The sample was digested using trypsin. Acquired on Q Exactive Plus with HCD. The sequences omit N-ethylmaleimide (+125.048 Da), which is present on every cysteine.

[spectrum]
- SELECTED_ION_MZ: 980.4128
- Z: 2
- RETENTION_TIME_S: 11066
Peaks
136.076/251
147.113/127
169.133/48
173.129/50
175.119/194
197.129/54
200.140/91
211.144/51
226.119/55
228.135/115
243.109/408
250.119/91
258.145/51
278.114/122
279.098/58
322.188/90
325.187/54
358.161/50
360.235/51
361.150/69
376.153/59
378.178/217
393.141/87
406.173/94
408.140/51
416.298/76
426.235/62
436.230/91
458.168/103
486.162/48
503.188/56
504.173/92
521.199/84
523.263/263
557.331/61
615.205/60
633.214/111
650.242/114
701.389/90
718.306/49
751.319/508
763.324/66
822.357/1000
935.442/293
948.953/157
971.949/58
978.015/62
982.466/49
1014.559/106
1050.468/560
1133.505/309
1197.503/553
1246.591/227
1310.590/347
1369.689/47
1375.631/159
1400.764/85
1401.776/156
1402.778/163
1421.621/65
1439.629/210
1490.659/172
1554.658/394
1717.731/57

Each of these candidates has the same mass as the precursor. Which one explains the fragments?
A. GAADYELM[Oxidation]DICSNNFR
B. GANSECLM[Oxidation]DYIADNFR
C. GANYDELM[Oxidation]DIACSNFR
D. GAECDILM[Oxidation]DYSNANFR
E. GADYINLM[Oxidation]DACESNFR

C (GANYDELM[Oxidation]DIACSNFR). Match counts for b and y ions: 3 for A, 6 for B, 18 for C, 4 for D and 4 for E.

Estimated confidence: 99%
Peak annotations:
175.12,y1
322.19,y2
436.23,y3
523.26,y4
751.32,y5
822.36,y6
935.44,y7
1050.47,y8
1197.50,y9
1310.59,y10
1439.63,y11
1554.66,y12
1717.73,y13
243.11,b3
406.17,b4
521.20,b5
650.24,b6
763.32,b7
1133.51,y9-CH4SO
1246.59,y10-CH4SO
1375.63,y11-CH4SO
1421.62,y11-H2O
1490.66,y12-CH4SO
503.19,b5-H2O
504.17,b5-NH3
633.21,b6-NH3
378.18,a4
250.12,internal-NY-CO
278.11,internal-NY
279.10,internal-YD
358.16,internal-DEL
376.15,internal-LM[Oxidation]D
393.14,internal-NYD
408.14,internal-YDE
136.08,Imm-Y